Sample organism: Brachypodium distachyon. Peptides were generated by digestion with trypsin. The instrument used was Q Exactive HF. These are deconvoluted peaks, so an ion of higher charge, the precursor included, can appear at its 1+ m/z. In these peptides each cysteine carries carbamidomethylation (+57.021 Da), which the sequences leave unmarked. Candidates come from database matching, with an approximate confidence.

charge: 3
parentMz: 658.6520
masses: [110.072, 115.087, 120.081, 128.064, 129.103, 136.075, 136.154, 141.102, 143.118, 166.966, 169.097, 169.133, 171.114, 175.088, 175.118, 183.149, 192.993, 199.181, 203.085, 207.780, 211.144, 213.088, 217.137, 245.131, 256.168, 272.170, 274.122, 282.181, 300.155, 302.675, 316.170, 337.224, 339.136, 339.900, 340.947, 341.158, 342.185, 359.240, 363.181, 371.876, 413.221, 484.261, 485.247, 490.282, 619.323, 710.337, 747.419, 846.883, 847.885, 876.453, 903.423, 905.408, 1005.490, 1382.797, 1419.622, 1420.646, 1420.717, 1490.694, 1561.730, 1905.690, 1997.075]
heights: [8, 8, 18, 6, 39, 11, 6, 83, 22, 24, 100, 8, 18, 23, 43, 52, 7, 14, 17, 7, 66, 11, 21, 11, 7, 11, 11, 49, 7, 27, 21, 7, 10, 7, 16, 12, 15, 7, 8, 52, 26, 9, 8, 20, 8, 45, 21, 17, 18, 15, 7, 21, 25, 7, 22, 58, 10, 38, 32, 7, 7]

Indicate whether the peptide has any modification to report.
Yes. Reportable: oxidation on W9.

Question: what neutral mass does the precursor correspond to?
Computed: 1972.934 Da. Method: (m/z − 1.00728) × 3.

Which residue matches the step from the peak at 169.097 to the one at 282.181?
Measured gap 113.084 versus residue mass 113.084: a match to leucine or isoleucine (L/I).

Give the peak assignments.
- 141.102: a_2
- 169.097: b_2
- 175.118: y_1
- 183.149: int. PL-CO
- 203.085: int. MA
- 211.144: int. PL
- 213.088: int. PD
- 217.137: int. LM-CO
- 245.131: int. LM
- 274.122: int. MAA
- 282.181: b_3
- 316.170: int. LMA
- 342.185: int. PLM
- 359.240: y_3
- 413.221: b_4
- 484.261: b_5
- 490.282: y_4
- 619.323: y_5
- 710.337: y_11++
- 747.419: y_6
- 846.883: y_14++
- 876.453: y_7
- 903.423: y_15++
- 1005.490: y_8
- 1490.694: y_12
- 1561.730: y_13

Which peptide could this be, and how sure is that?
APLMAAPDW[+15.9949]EEKEMALR 90% / APLMAAP[+15.9949]DWEEKEMALR 5%

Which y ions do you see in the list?
y1, y3, y4, y5, y6, y7, y8, y11, y12, y13, y14 and y15.

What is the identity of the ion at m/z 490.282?
The ion observed at m/z 490.282 is y_4. It represents the last 4 residues (MALR), charge 1+.

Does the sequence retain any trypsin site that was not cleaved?
Missed cleavage count: 1; located after K12.

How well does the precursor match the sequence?
A theoretical m/z of 658.6535 puts the error at -2.3 ppm.